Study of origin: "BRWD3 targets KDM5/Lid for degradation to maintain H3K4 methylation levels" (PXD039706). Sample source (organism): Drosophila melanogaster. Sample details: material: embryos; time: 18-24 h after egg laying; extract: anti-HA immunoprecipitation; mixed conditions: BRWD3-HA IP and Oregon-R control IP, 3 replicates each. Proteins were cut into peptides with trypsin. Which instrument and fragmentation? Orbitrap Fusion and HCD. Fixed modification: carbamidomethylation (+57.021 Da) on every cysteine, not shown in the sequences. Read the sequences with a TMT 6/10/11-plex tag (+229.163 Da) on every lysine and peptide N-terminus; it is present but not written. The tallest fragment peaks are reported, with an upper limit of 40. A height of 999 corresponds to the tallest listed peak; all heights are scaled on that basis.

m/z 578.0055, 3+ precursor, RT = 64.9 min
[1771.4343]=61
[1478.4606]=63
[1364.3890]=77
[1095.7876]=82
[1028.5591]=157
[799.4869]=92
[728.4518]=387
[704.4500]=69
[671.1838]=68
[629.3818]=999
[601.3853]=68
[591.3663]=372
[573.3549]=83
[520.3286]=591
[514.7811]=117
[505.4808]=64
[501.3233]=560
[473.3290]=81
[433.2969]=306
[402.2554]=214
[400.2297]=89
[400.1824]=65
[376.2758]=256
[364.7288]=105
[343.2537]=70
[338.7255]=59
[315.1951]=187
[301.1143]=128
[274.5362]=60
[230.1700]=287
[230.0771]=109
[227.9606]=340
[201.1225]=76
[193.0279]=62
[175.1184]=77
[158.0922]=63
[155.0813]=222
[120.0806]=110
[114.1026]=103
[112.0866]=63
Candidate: TAVQVANDLASGK
Conf.: 0.99
PTMs: only the fixed ones; Calculated mass: 1730.9932 Da; Precursor mass error: +0.8 ppm; Intensity explained: 68%; Cleavages seen: 10 of 12; Protein's organism: Drosophila melanogaster; Order taken from the database: T1-A2, N7-D8
Assignments: 376.2758 -> y1, 433.2969 -> y2, 520.3286 -> y3, 591.3663 -> y4, 704.4500 -> y5, 402.2554 -> b2, 501.3233 -> b3, 629.3818 -> b4, 728.4518 -> b5, 799.4869 -> b6, 1028.5591 -> b8, 573.3549 -> y4-H2O, 473.3290 -> a3, 601.3853 -> a4, 230.0771 -> int(ND), 301.1143 -> int(AND), 400.1824 -> int(VAND), 230.1700 -> tag ion